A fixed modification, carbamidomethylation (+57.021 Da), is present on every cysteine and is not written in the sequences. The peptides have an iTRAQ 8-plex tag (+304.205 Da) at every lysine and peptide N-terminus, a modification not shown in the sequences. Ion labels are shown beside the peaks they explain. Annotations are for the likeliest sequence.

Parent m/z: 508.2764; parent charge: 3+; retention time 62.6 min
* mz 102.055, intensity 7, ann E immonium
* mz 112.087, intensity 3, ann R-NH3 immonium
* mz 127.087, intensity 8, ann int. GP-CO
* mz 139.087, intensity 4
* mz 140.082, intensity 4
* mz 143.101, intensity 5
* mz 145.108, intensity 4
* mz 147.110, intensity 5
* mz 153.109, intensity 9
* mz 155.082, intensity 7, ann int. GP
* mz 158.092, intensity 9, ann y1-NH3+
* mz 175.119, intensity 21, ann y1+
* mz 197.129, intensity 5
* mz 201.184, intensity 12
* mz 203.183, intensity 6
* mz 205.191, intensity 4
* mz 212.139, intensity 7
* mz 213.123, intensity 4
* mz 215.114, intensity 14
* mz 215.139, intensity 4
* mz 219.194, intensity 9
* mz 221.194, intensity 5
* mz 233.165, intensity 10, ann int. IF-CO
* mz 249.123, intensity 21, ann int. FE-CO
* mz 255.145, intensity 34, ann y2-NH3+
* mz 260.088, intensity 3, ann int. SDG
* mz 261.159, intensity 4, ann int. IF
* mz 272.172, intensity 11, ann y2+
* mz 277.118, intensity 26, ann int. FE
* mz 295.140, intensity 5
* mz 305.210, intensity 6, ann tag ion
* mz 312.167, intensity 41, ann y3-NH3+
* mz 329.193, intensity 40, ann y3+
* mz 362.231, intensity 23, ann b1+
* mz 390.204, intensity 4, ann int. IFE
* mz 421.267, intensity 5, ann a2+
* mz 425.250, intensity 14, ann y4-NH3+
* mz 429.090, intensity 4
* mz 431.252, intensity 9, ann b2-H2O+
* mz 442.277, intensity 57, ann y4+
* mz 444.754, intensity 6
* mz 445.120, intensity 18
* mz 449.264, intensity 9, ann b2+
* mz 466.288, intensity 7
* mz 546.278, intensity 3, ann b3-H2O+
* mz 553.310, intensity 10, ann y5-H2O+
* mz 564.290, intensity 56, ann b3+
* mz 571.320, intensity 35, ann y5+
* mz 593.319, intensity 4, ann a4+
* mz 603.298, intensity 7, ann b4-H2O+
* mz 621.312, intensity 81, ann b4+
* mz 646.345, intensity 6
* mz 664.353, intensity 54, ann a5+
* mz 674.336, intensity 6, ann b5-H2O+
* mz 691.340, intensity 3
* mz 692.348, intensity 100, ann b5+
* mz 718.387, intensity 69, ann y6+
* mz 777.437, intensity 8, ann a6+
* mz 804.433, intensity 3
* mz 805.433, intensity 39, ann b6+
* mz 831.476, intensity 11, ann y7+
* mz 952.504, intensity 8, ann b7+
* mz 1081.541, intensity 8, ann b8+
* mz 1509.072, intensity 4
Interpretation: GSDGAIFELGPR (confident, 99%)
PTMs: only the fixed ones; Molecular formula: C60[13C]7H107N18[15N]O21; Intensity explained: 85%; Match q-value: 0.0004

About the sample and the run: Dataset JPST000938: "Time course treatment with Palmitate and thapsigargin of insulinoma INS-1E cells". Organism: Rattus rattus. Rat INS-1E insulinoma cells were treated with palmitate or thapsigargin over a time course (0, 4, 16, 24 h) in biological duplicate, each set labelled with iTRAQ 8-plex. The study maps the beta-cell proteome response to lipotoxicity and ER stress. Sample details: material: INS-1E insulinoma cells; strain: INS-1E. Digestion of the proteins employed trypsin. Instrument: LTQ Orbitrap Velos, HCD.